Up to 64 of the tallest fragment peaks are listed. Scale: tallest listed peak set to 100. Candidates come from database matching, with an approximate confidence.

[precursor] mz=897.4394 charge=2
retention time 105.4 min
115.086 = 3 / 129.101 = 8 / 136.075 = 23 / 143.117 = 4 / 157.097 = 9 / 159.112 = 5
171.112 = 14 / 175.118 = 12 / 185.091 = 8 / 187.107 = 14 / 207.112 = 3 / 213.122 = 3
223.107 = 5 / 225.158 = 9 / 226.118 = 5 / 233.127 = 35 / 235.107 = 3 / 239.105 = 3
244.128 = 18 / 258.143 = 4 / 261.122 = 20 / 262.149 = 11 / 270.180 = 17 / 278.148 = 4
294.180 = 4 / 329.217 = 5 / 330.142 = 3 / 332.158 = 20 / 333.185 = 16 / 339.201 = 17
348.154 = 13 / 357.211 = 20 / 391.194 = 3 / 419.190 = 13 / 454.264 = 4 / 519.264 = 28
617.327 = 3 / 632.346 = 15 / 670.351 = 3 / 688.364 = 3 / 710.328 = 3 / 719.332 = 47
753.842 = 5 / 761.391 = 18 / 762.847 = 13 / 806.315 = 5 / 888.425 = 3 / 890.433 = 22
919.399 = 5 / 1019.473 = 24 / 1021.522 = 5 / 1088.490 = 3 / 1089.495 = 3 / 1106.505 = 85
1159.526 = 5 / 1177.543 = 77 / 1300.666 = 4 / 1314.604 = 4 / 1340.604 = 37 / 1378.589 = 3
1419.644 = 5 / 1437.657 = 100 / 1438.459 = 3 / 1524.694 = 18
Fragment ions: {"175.118": "y1", "262.149": "y2", "333.185": "y3", "519.264": "y4", "632.346": "y5", "761.391": "y6", "890.433": "y7", "1019.473": "y8", "1106.505": "y9", "1177.543": "y10", "1340.604": "y11", "1437.657": "y12", "719.332": "y12^2+", "1524.694": "y13", "762.847": "y13^2+", "171.112": "b2", "270.180": "b3", "357.211": "b4", "454.264": "b5", "617.327": "b6", "688.364": "b7", "1088.490": "y9-H2O", "1159.526": "y10-H2O", "1419.644": "y12-H2O", "710.328": "y12-H2O^2+", "753.842": "y13-H2O^2+", "339.201": "b4-H2O", "670.351": "b7-H2O", "143.117": "a2", "329.217": "a4", "888.425": "precursor-H2O^2+", "129.101": "internal-GV-CO", "157.097": "internal-GV", "159.112": "internal-VS-CO", "185.091": "internal-SP", "187.107": "internal-VS", "207.112": "internal-YA-CO", "226.118": "internal-GVS-H2O", "233.127": "internal-PY-CO", "235.107": "internal-YA", "244.128": "internal-GVS", "261.122": "internal-PY", "330.142": "internal-SPY-H2O", "332.158": "internal-PYA", "348.154": "internal-SPY", "419.190": "internal-SPYA", "136.075": "immonium Y", "1089.495": "y9-H2O 13C"}
Best match: LGVSPYASEEEIWASR
Certainty: 0.99
Other contenders: none
Theoretical neutral mass: 1792.8632 Da; Protein match: Protein CHAPERONE-LIKE PROTEIN OF POR1, chloroplastic (CPP1, Q9FN50); Residues: 73-88; Measured neutral mass: 1792.864 Da

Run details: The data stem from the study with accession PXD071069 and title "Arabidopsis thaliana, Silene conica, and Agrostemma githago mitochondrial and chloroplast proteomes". Percoll-gradient chloroplasts from rosette leaves; lysis with PreOmics iST buffer, S-trap trypsin digestion; nanoLC (EASY-nLC 1200, Aurora 25 cm C18, 160 min gradient) on Q Exactive HF, positive ESI, data-dependent top-12 MS/MS; label-free quantification. Recorded for this sample: organism: Arabidopsis thaliana; strain: Col-0; material: purified chloroplasts from rosette leaves; time: about 9 weeks after sowing; medium: potting mix, short day (10 h light); extract: PreOmics iST lysis, S-trap tryptic digest. For digestion, trypsin was used. Instrument: Q Exactive HF, HCD.